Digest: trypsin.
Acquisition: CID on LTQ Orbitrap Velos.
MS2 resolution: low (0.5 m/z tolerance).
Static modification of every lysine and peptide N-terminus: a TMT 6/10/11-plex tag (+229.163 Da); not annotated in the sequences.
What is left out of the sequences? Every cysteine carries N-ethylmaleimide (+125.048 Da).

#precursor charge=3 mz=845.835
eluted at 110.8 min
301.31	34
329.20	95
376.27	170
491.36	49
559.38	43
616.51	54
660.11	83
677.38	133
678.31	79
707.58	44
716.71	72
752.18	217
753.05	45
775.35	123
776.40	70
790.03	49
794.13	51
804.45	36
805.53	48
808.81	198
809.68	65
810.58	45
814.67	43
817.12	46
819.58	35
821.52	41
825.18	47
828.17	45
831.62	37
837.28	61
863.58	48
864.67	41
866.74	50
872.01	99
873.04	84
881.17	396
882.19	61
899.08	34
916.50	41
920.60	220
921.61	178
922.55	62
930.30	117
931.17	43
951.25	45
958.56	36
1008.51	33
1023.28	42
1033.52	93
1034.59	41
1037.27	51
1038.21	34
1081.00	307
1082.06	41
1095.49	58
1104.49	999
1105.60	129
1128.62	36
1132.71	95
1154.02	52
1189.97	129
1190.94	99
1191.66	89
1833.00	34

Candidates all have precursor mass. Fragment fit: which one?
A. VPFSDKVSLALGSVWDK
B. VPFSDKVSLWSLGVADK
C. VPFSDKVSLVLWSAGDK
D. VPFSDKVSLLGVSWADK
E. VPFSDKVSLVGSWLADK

A: VPFSDKVSLALGSVWDK. The number of matched b and y ions is 20 for A, 14 for B, 12 for C, 12 for D and 14 for E.

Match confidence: very high, 99%
Peaks accounted for:
376.27: y1
491.36: y2
677.38: y3
863.58: y5
920.60: y6
1033.52: y7
881.17: y12²⁺
329.20: b1
775.35: b5
1132.71: b6
616.51: b7²⁺
660.11: b8²⁺
752.18: b10²⁺
808.81: b11²⁺
930.30: b14²⁺
1023.28: b15²⁺
1081.00: b16²⁺
707.58: b9-H2O²⁺
301.31: a1
1104.49: y8 or y16²⁺
1034.59: y7 M+1